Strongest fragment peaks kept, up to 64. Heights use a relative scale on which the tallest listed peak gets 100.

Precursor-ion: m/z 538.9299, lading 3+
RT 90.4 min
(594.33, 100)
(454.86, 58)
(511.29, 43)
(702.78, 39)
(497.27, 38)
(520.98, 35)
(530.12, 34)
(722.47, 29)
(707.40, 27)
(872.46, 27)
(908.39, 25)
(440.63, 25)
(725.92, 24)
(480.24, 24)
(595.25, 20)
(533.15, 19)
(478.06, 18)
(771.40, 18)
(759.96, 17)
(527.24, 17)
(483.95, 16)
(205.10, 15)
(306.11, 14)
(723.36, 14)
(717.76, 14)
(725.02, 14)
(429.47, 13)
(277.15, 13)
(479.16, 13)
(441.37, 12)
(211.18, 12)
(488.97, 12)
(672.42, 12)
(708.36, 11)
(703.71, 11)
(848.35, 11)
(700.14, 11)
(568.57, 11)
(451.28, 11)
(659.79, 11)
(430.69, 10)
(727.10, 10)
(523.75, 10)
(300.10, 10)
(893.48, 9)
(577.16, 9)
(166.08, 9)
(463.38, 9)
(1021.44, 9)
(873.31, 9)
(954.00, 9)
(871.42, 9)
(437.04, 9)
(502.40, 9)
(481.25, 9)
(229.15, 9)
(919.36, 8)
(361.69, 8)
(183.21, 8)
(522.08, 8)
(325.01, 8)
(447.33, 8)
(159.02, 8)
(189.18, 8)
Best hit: PIMHQDWLNGKEF [very strong]
Mods: none
Formula: C74H107N19O20S
Theoretical neutral mass: 1613.7660 Da
Precursor error: +1.1 ppm
Share of listed intensity explained: 45%
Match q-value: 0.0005
Identified fragments:
W immonium 159.02
y1 166.08
a2 183.21
b2 211.18
y2-H2O 277.15
b6 2+ 361.69
y7 2+ 447.33
a4 451.28
b7 2+ 454.86
y4 480.24
y4 13C 481.25
b8-H2O 2+ 502.40
b8 2+ 511.29
prec-H2O 3+ 533.15
b9 2+ or y9 2+ 568.57
y5 594.33
y5 13C 595.25
y11 2+ 702.78
y6 707.40
y6 13C 708.36
y7 893.48
b7 908.39
b8 1021.44

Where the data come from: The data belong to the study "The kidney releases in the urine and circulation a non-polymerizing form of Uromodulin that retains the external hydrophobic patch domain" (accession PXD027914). organism=Homo sapiens. Sample conditions: method: Orbitrap Fusion Lumos, chymotrypsin digest, CID. The proteins had been digested by chymotrypsin. How were the ions fragmented? By CID. Fragment tolerance: 0.5 m/z.